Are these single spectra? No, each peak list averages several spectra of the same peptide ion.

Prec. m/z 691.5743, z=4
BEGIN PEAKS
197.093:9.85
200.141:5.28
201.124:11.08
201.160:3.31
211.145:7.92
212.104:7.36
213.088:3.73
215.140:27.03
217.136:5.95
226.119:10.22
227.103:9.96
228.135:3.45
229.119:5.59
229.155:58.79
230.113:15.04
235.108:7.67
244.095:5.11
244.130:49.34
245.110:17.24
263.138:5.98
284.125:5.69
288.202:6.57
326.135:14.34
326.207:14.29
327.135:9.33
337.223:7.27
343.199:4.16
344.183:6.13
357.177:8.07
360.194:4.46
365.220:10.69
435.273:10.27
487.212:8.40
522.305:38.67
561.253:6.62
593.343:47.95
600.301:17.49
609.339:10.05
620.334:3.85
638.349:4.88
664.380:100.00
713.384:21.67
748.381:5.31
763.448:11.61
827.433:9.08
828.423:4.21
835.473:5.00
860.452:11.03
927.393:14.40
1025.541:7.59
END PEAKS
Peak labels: 664.380 -> y6, 244.130 -> b2, 593.343 -> y5, 522.305 -> y4, 713.384 -> b6, 600.301 -> b5, 230.113 -> AAS internal, 927.393 -> b14++, 763.448 -> y7, 201.124 -> DL-CO internal, 860.452 -> b7, 435.273 -> y3, 226.119 -> b2-H2O, 227.103 -> b2-NH3, 487.212 -> b4, 357.177 -> QDL internal, 235.108 -> b4-H2O++, 1025.541 -> y9, 212.104 -> AAS-H2O internal, 288.202 -> y2, 229.119 -> DL internal, 244.095 -> QD internal
Possible sequences: {"DKQDLIFGC[Glutathione]EQGVDFVAASFIR": "confident"}
PTMs: glutathionylation on C9 | Chemical formula: C120H183N31O40S2 | Intensity explained: 61% | Cleavages seen: 13 of 21 | Protein: Pyruvate kinase I (pykF, P0AD61) | Residues: 174-195

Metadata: This one is from Escherichia coli. The technique used to fragment the peptides was HCD.